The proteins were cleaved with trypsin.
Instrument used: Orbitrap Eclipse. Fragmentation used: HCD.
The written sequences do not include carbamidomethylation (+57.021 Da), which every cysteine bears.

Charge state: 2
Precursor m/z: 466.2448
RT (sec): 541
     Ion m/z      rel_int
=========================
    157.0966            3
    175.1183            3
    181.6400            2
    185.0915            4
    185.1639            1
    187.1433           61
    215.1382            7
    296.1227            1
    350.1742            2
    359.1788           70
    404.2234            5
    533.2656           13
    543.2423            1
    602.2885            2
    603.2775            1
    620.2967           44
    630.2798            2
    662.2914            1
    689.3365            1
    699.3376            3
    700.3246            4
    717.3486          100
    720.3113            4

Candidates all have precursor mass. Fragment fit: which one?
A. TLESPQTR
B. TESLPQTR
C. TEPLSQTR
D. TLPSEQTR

Choose D, TLPSEQTR.

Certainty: 99%
Fragment matches: 157.0966: PS-CO internal, 175.1183: y1, 185.0915: PS internal, 187.1433: a2, 215.1382: b2, 350.1742: y6-H2O(2+), 359.1788: y6(2+), 404.2234: y3, 533.2656: y4, 543.2423: PSEQT internal, 602.2885: y5-H2O, 620.2967: y5, 699.3376: y6-H2O, 700.3246: y6-NH3, 717.3486: y6